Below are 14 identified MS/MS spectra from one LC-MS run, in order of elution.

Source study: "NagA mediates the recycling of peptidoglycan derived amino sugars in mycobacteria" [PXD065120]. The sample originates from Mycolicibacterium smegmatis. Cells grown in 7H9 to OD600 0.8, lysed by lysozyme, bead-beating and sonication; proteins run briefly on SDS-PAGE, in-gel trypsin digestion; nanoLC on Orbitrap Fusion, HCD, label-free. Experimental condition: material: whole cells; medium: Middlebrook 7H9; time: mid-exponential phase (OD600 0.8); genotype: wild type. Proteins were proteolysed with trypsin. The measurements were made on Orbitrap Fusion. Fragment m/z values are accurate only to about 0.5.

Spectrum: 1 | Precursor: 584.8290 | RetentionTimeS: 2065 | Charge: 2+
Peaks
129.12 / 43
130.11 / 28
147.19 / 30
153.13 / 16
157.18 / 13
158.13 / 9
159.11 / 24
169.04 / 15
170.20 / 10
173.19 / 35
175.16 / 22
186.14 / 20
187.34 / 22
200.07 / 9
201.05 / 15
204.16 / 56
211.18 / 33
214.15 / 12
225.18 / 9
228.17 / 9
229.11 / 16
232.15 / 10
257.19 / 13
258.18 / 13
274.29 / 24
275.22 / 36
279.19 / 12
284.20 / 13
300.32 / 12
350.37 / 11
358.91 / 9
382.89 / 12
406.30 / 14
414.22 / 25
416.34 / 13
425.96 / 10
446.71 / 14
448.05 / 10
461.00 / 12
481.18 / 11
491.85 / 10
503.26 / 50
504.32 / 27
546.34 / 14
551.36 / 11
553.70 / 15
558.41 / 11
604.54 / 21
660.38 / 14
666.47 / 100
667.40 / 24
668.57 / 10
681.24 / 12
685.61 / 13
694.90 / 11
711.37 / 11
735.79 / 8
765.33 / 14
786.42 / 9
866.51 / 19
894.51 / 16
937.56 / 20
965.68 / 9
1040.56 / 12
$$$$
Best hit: ARPILDPMAGK (confidence 0.99)
Ion assignments: 129.12: y1-18, 147.19: y1, 186.14: y2-18, 204.16: y2, 211.18: b2-17, 228.17: b2, 257.19: y3-18, 275.22: y3, 406.30: y4, 503.26: y5, 551.36: b5, 666.47: b6, 667.40: b6 M+1, 894.51: b8, 937.56: a9, 965.68: b9

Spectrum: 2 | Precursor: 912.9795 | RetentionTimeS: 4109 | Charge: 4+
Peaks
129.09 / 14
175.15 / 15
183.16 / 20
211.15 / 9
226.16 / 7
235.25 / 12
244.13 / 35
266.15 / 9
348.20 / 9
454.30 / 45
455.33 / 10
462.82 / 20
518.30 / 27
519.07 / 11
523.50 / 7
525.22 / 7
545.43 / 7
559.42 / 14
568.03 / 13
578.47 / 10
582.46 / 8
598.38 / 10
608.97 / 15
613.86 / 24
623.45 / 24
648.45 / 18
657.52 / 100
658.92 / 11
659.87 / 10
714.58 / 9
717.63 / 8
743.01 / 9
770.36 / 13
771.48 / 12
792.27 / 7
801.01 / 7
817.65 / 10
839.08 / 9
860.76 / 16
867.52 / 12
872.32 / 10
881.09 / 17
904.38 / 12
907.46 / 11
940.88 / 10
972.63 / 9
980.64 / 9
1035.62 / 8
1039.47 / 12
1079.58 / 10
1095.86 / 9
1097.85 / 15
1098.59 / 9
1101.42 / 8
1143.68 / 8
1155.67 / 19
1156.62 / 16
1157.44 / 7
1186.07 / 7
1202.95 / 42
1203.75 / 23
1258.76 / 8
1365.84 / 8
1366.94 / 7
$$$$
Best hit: LPHGAYVELHQPLGPVDEHGHPIPLEYAGAPLPK (confidence 0.90)
Ion assignments: 129.09: y1-18, 183.16: a2, 211.15: b2, 226.16: y2-18, 244.13: y2, 348.20: b3, 454.30: y4, 455.33: y4 M+1, 525.22: y5, 559.42: b10^2, 578.47: y11^2, 582.46: y6, 608.97: b17^3, 623.45: b11^2, 867.52: b8, 980.64: b9, 1097.85: y21^2, 1101.42: y31^3, 1155.67: y11, 1156.62: y11 M+1, 1202.95: y23^2, 1365.84: y13, 1366.94: y13 M+1

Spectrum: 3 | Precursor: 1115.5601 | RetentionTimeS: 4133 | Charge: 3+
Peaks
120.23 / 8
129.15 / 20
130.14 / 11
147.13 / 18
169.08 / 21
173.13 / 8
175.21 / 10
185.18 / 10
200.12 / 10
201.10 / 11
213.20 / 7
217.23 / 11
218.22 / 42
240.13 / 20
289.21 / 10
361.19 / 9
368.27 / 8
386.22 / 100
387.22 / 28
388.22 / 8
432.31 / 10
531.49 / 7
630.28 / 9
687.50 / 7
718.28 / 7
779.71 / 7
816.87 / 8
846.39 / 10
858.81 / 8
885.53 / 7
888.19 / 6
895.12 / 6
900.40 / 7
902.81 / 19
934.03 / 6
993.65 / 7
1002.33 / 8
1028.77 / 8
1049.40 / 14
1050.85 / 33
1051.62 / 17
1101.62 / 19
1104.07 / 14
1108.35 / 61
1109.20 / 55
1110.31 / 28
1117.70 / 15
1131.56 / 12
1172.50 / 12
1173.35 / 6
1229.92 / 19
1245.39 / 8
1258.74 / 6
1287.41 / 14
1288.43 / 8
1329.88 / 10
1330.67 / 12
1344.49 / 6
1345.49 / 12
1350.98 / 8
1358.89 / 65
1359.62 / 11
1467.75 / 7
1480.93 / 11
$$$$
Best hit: VTFGFTTPSRPAVLRPAGEDDGANGGSGPFPAAK (confidence 0.90)
Ion assignments: 120.23: F immonium, 129.15: y1-18, 147.13: y1, 173.13: a2, 200.12: y2-18, 201.10: b2, 218.22: y2, 289.21: y3, 368.27: y4-18, 386.22: y4, 630.28: y6, 687.50: y7, 1002.33: y11, 1050.85: b20^2, 1108.35: b21^2, 1172.50: b23^2, 1287.41: y27-18^2, 1329.88: b27^2

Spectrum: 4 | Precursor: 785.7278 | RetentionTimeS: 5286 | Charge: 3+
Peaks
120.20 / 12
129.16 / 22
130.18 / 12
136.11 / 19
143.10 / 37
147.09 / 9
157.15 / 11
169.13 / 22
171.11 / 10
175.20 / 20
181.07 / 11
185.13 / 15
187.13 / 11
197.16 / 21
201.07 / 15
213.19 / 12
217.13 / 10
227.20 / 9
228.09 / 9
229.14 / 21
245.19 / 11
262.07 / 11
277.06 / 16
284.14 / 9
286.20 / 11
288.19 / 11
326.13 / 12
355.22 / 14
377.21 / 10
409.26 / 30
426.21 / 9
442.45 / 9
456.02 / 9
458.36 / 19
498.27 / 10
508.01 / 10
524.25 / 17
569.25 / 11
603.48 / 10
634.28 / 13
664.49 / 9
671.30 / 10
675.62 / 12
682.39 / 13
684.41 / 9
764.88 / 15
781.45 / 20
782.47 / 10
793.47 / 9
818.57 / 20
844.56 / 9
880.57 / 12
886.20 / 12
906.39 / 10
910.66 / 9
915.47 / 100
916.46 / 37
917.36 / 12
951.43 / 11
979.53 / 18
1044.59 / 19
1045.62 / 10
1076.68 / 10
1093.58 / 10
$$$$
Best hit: GLPVEKDLVVNM[Oxidation]EPFFDAYR (confidence 0.99)
Ion assignments: 120.20: F immonium, 136.11: Y immonium, 143.10: a2, 157.15: y1-18, 171.11: b2, 175.20: y1, 409.26: y3, 458.36: y7^2, 524.25: y4, 671.30: y5, 818.57: y6, 915.47: y7, 916.46: y7 M+1, 1044.59: y8 or y17^2

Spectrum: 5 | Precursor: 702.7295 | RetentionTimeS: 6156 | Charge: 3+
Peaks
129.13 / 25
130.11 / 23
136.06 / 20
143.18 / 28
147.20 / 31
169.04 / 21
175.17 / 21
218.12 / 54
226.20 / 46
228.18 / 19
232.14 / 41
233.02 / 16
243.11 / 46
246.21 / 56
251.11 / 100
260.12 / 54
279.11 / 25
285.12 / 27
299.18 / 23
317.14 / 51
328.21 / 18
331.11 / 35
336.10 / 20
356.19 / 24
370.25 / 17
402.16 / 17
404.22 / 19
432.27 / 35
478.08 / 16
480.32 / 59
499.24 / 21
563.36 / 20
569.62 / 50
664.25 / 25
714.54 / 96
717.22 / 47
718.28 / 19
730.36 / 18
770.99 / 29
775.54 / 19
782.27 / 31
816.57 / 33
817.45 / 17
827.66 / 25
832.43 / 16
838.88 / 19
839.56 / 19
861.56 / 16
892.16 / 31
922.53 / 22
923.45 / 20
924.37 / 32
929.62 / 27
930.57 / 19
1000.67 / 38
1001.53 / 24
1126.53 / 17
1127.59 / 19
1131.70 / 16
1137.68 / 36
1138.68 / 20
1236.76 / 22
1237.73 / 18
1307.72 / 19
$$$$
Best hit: VC[Carbamidomethyl]GLNALAAVHALVGIDSVVK (confidence 0.99)
Ion assignments: 129.13: y1-18, 147.20: y1, 228.18: y2-18, 232.14: a2, 246.21: y2, 260.12: b2, 299.18: b3-18, 317.14: b3, 328.21: y3-17, 432.27: y4, 569.62: y11^2, 782.27: y16^2, 816.57: y8, 817.45: y8 M+1, 838.88: y17^2, 924.37: y19^2, 929.62: y9, 930.57: y9 M+1, 1000.67: y10, 1001.53: y10 M+1, 1137.68: y11, 1138.68: y11 M+1, 1236.76: y12, 1237.73: y12 M+1, 1307.72: y13

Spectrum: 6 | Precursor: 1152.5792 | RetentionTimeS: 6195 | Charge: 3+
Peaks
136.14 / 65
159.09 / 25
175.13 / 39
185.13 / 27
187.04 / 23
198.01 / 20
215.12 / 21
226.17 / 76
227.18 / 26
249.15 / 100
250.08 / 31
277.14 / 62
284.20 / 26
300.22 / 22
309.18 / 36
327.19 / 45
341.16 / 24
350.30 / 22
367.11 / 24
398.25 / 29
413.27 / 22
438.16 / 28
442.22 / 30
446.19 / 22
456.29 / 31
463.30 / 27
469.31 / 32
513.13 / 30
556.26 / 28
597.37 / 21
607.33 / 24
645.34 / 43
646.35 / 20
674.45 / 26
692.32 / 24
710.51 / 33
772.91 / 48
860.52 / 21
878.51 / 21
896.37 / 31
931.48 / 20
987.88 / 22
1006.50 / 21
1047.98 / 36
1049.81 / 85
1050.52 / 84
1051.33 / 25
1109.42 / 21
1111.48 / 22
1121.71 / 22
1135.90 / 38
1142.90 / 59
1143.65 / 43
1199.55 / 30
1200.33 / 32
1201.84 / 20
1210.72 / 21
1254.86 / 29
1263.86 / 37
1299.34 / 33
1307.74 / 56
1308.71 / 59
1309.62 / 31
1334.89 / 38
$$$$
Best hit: LYADPQTAAQLGEPWTAVHVGDEFTIGSINVR (confidence 0.90)
Ion assignments: 136.14: Y immonium, 159.09: W immonium, 175.13: y1, 249.15: a2, 277.14: b2, 463.30: b4, 645.34: y6, 646.35: y6 M+1, 860.52: b8, 931.48: b9, 1006.50: y9, 1049.81: y19^2, 1142.90: y21^2, 1199.55: y22^2, 1299.34: b24^2, 1307.74: y12

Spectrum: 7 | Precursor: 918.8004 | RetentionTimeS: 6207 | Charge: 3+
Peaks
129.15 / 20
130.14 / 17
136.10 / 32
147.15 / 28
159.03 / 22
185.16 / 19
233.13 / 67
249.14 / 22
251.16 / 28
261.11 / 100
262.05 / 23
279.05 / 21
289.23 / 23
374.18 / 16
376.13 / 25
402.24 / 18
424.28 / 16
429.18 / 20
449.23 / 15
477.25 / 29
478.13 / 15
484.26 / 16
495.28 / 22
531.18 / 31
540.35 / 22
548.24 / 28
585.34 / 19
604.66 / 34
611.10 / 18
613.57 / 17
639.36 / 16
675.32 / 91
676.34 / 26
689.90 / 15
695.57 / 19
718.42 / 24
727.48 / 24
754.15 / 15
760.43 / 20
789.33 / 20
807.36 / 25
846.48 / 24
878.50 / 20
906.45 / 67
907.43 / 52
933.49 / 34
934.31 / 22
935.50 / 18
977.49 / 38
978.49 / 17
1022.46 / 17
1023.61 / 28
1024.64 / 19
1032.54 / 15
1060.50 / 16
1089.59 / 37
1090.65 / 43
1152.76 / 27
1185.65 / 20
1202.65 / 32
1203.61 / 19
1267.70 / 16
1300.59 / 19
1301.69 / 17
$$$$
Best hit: HIGPDESAVATM[Oxidation]LDVIGVSSLDELAAK (confidence 0.99)
Ion assignments: 129.15: y1-18, 147.15: y1, 233.13: b2-18, 251.16: b2, 261.11: b5^2, 289.23: y3, 402.24: y4, 531.18: y5, 613.57: b12^2, 718.42: b14-18^2 or b7-18, 727.48: b14^2, 789.33: b8-18, 807.36: b8, 846.48: y8, 906.45: b9, 933.49: y9, 934.31: y9 M+1, 977.49: b10, 978.49: b10 M+1, 1032.54: y10, 1060.50: b11-18, 1089.59: y11, 1185.65: y12-17, 1202.65: y12, 1203.61: y12 M+1

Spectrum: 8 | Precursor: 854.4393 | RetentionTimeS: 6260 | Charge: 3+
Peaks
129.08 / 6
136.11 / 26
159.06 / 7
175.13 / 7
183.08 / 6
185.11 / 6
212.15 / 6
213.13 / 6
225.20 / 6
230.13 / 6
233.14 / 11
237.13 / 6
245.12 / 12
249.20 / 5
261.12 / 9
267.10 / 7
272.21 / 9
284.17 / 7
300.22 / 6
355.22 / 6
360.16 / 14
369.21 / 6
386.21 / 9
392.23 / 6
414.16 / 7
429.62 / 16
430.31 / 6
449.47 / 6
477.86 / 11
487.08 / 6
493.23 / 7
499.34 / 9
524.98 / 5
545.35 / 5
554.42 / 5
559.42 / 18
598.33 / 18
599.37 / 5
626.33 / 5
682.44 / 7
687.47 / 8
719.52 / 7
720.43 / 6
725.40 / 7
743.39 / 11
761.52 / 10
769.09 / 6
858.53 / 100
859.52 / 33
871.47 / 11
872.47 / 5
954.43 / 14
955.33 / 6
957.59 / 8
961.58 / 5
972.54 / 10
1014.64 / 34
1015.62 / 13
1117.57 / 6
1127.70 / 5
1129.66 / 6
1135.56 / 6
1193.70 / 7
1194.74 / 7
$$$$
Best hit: EHFETVQTYLDALGVPYVINPR (confidence 0.99)
Ion assignments: 136.11: Y immonium, 175.13: y1, 249.20: b2-18, 267.10: b2, 272.21: y2, 369.21: y3-17, 386.21: y3, 414.16: b3, 477.86: b8-18^2, 499.34: y4, 559.42: b9-18^2, 598.33: y5, 599.37: y5 M+1, 626.33: b5-18, 682.44: b11^2, 725.40: b6-18, 743.39: b6, 761.52: y6, 858.53: y7, 859.52: y7 M+1, 871.47: b7, 872.47: b7 M+1, 954.43: b8-18, 955.33: b8-18 M+1, 957.59: y8, 972.54: b8, 1014.64: y9, 1015.62: y9 M+1, 1117.57: b9-18, 1127.70: y10, 1135.56: b9

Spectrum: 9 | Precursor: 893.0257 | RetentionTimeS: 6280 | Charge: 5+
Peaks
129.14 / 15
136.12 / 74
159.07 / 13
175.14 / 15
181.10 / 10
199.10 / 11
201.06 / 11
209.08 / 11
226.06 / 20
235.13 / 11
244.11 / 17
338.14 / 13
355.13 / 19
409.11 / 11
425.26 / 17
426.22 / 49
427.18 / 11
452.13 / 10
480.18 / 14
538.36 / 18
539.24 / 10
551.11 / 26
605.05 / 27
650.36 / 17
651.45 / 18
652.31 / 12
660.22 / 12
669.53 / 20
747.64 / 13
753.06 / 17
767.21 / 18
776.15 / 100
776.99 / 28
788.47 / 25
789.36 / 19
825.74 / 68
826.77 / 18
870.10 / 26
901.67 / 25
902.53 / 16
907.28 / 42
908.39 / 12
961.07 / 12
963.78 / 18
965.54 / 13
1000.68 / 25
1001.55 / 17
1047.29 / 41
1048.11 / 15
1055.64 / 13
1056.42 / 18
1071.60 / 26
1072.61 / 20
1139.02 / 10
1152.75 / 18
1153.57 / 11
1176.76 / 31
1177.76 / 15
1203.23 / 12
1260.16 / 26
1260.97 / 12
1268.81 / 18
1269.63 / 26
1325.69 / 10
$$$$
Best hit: ENEAYWMGPRPDEHGPEDPGGVDLYVGGVEHAVLHLLYSR (confidence 0.90)
Ion assignments: 136.12: Y immonium, 159.07: W immonium, 175.14: y1, 226.06: b2-18, 244.11: b2, 355.13: b3-18, 425.26: y3, 426.22: b4-18, 538.36: y4, 605.05: y10^2, 651.45: y5, 669.53: y11^2, 747.64: y13^2, 776.15: y14^2, 788.47: y6, 825.74: y15^2, 901.67: y7, 902.53: y7 M+1, 907.28: y16^2, 963.78: y17^2, 1000.68: y8, 1001.55: y8 M+1, 1071.60: y9, 1072.61: y9 M+1, 1152.75: b21-18^2, 1268.81: b23^2

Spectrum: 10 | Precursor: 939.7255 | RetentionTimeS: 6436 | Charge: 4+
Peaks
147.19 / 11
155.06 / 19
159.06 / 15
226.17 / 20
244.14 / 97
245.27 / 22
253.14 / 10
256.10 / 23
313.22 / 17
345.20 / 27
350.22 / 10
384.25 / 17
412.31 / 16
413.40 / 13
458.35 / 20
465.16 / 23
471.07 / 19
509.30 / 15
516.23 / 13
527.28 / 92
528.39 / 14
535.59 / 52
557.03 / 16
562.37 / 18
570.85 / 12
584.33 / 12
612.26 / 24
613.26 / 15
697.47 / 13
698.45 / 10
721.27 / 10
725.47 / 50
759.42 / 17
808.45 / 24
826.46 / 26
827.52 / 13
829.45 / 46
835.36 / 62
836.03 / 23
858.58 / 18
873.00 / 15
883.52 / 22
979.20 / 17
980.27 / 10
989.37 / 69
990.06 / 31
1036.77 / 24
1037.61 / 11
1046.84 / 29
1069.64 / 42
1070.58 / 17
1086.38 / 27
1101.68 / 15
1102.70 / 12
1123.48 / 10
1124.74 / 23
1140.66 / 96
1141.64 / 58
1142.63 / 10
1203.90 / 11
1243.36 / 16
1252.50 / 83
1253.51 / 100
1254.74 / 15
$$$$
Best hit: VLHDFITNEALPGTGVDPDSFWSGVDKVVSDLTPK (confidence 0.99)
Ion assignments: 147.19: y1, 159.06: W immonium, 226.17: y2-18, 244.14: y2, 345.20: y3, 350.22: b3, 458.35: y4, 465.16: b4, 471.07: b8^2, 535.59: b9^2, 570.85: b10^2, 584.33: a5, 612.26: b5, 725.47: b6, 759.42: y7, 808.45: b7-18, 826.46: b7, 827.52: b7 M+1, 835.36: y24^3, 858.58: y8, 873.00: y25^3, 989.37: y18^2, 1046.84: y19^2, 1069.64: b9, 1070.58: b9 M+1, 1101.68: y10, 1102.70: y10 M+1, 1123.48: b10-17, 1124.74: y21^2, 1140.66: b10, 1141.64: b10 M+1, 1252.50: y24^2, 1253.51: b11

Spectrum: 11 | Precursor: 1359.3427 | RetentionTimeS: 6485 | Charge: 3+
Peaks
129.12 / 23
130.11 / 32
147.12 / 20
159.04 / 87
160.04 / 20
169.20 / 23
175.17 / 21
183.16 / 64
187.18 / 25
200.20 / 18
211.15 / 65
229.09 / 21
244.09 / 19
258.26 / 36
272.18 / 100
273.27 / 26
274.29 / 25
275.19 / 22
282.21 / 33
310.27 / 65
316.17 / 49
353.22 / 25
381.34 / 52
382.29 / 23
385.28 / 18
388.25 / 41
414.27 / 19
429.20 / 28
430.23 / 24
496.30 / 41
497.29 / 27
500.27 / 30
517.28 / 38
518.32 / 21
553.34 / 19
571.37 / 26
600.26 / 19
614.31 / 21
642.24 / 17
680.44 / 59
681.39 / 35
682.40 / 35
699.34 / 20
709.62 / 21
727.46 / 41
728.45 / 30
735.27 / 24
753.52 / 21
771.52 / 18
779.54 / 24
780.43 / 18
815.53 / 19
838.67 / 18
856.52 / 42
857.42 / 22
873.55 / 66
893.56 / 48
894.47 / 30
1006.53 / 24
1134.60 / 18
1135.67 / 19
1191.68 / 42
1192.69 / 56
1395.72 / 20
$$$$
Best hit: ADEIAKVEGDTSVENWLAPIVADGEAGFGGALNVYELQK (confidence 0.90)
Ion assignments: 129.12: y1-18, 130.11: y1-17, 147.12: y1, 159.04: W immonium, 169.20: b2-18, 187.18: b2, 275.19: y2, 316.17: b3, 388.25: y3, 429.20: b4, 500.27: b5, 517.28: y4, 680.44: y5, 727.46: b7, 779.54: y6, 856.52: b8, 857.42: b8 M+1, 893.56: y7, 894.47: y7 M+1, 1006.53: y8, 1134.60: y10, 1191.68: y11, 1395.72: y13

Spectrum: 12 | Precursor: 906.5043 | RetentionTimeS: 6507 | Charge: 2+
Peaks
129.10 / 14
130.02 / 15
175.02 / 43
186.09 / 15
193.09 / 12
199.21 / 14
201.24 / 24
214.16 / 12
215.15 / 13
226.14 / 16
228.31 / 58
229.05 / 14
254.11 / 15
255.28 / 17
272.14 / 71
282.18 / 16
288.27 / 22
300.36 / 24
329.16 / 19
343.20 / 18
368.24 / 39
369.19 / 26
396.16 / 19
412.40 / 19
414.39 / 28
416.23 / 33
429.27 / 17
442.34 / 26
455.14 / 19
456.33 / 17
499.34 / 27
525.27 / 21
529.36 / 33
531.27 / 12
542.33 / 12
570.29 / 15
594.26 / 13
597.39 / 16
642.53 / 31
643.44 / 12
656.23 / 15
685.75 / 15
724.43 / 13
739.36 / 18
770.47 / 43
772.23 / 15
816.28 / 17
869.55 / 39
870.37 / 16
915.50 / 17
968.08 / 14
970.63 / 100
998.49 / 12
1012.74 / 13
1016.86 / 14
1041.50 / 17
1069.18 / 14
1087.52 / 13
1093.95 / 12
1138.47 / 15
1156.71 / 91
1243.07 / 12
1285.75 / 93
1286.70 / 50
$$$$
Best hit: GGLADIEWTVQLLQLR (confidence 0.99)
Ion assignments: 175.02: y1, 228.31: b3, 288.27: y2, 396.16: b5-18, 416.23: y3, 499.34: a6, 529.36: y4, 642.53: y5, 643.44: y5 M+1, 656.23: b7, 770.47: y6, 869.55: y7, 870.37: y7 M+1, 915.50: a9, 970.63: y8, 1156.71: y9, 1285.75: y10, 1286.70: y10 M+1

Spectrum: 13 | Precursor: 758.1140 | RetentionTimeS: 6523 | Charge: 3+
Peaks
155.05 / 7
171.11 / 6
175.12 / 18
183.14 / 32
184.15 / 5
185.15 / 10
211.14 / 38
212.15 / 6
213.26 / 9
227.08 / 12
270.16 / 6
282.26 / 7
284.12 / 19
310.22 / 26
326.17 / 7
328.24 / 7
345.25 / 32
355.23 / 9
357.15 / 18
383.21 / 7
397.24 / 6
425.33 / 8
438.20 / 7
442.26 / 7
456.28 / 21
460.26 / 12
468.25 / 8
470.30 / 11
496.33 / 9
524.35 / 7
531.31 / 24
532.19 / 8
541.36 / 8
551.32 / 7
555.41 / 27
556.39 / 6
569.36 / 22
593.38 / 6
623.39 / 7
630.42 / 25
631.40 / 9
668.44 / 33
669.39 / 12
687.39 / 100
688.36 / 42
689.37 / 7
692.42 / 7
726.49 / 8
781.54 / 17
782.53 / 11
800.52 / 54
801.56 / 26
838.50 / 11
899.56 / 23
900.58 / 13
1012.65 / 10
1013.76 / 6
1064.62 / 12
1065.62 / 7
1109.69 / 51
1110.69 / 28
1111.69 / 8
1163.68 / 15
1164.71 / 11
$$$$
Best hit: IGADLVVIGPEVPLVLGVADAVR (confidence 0.99)
Ion assignments: 171.11: b2, 175.12: y1, 328.24: y3-17, 345.25: y3, 357.15: b4, 460.26: y4, 470.30: b5, 531.31: y5, 532.19: y5 M+1, 541.36: a6, 551.32: b6-18, 555.41: y11^2, 569.36: b6, 630.42: y6, 631.40: y6 M+1, 668.44: b7, 687.39: y7, 688.36: y7 M+1, 781.54: b8, 782.53: b8 M+1, 800.52: y8, 801.56: y8 M+1, 838.50: b9, 899.56: y9, 900.58: y9 M+1, 1012.65: y10, 1013.76: y10 M+1, 1064.62: b11, 1065.62: b11 M+1, 1109.69: y11, 1110.69: y11 M+1, 1163.68: b12, 1164.71: b12 M+1

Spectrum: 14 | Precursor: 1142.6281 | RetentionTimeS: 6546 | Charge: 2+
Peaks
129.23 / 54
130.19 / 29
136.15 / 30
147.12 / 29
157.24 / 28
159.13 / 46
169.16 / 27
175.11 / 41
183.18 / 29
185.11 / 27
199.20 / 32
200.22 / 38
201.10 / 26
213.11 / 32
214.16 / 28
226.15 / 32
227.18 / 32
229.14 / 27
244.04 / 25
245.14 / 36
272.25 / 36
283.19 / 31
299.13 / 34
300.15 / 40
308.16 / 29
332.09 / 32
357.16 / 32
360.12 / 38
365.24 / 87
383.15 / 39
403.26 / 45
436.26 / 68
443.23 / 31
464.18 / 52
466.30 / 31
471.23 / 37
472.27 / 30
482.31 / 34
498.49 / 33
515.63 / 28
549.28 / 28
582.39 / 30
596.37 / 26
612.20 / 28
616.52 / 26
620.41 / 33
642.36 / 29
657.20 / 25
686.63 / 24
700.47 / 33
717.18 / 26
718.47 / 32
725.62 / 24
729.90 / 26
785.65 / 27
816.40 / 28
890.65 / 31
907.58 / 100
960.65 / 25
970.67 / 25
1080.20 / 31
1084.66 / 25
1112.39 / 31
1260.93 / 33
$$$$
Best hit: EPVGVVGAVVAWNVPFFLAANK (confidence 0.90)
Ion assignments: 129.23: y1-18, 147.12: y1, 159.13: W immonium, 199.20: a2, 308.16: b3-18, 332.09: y3, 365.24: b4-18, 383.15: b4, 403.26: y4, 482.31: b5, 620.41: b7-18, 907.58: y8 or b10, 960.65: b11-18